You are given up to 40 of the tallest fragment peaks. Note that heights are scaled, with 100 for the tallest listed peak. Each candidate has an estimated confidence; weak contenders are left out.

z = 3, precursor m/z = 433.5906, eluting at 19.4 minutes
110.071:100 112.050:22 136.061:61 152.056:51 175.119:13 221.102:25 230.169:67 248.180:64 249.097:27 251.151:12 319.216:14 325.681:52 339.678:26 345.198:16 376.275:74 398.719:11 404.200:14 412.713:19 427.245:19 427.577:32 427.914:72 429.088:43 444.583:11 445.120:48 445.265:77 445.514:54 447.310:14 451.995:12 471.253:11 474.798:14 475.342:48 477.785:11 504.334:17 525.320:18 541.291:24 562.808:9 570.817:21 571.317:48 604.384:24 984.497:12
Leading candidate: (+229.16)-DRGHEVK(+229.16)
Probability correct: 0.90
Competing matches: nothing close
Modifications: a TMT 6/10/11-plex tag on the N-terminus and a TMT 6/10/11-plex tag on K7
Error: -0.7 ppm
Intensity explained: 39%
Bond coverage: 5 of 6
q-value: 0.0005
Measured neutral mass: 1297.750 Da
Order not fixed by the main ion series: G3-H4
Assignments: imm H 110.071 | intact tag 230.169 | b2++ 251.151 | b4-NH3++ 339.678 | b1+ 345.198 | y1+ 376.275 | b5-NH3++ 404.200 | b5++ 412.713 | precursor-NH3+++ 427.914 | y2+ 475.342 | y6++ 477.785 | b3-NH3+ 541.291 | y3+ 604.384

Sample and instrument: Digested with trypsin. Fragmentation = HCD.